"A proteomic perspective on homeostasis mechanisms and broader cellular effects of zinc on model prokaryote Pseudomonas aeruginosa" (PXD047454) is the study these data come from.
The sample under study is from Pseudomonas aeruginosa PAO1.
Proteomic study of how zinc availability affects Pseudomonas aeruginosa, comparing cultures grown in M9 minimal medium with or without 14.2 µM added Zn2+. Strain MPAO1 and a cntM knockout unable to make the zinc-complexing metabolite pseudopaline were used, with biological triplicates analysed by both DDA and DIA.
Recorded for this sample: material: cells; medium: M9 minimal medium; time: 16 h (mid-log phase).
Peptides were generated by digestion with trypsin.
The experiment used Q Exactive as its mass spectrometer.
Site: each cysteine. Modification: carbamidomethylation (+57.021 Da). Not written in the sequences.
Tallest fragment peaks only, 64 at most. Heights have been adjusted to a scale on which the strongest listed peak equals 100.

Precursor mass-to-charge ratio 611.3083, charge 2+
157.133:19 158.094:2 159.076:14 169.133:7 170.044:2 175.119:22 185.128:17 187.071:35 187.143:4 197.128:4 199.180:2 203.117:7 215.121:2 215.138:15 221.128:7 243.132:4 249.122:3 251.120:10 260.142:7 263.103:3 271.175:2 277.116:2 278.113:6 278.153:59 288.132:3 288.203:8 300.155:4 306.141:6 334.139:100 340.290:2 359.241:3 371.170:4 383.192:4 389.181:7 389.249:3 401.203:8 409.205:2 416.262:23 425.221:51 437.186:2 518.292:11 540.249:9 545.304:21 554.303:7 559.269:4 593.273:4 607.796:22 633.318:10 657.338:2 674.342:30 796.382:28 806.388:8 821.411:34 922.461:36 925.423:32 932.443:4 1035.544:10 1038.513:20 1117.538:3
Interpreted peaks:
mz,ion
175.119,y1 +R
288.203,y2 +L
359.241,y3 +A
416.262,y4 +G
545.304,y5 +E
674.342,y6 +E
821.411,y7 +F
922.461,y8 +T
1035.544,y9 +L
187.071,b2 +GE
300.155,b3 +L
401.203,b4 +T
158.094,y1-NH3
271.175,y2-NH3
383.192,b4-H2O
159.076,a2
ID: GELTFEEGALR
Confidence: 0.99
Other candidates: none
Modified residues: none; Elemental formula: C53H84N14O19; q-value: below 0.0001; Measured neutral mass: 1220.602 Da; Order not shown by the fragments: G1-E2